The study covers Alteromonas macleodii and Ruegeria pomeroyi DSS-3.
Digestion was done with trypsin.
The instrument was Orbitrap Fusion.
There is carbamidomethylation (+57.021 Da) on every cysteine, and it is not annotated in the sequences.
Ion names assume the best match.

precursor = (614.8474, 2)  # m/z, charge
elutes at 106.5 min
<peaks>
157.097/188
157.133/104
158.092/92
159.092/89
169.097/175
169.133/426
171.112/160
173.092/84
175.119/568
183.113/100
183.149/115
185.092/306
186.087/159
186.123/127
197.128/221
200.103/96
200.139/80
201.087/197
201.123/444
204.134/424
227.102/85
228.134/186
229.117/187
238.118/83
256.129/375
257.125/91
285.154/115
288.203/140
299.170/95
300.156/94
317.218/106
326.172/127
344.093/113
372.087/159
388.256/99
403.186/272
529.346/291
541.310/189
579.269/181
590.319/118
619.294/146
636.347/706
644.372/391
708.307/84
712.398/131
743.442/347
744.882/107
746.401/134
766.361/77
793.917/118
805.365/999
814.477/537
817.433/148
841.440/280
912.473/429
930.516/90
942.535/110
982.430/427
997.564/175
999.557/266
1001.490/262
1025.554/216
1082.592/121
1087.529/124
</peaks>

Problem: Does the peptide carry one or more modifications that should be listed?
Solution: No reportable modification.

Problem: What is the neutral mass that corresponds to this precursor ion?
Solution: Neutral mass = 2 × (m/z − 1.00728) = 1227.680 Da.

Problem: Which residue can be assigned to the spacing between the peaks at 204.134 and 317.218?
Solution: The distance between the peaks is 113.084, which fits the residue mass of leucine or isoleucine (L/I), 113.084.

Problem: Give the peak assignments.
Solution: 204.13 [y2], 317.22 [y3], 388.26 [y4], 229.12 [b2], 300.16 [b5++], 712.40 [b6], 841.44 [b7], 912.47 [b8], 1025.55 [b9], 1082.59 [b10], 186.12 [y2-H2O], 201.12 [a2], 997.56 [a9]

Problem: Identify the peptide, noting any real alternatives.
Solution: DLDRVLEALGK [firm, 99%]
Further peaks fit a co-eluting peptide: GGLGQAVDQLLR (2+), giving 175.12 [y1], 228.13 [b3], 285.15 [b4], 288.20 [y2], 529.35 [y4], 644.37 [y5], 743.44 [y6], 814.48 [y7], 942.54 [y8], 999.56 [y9]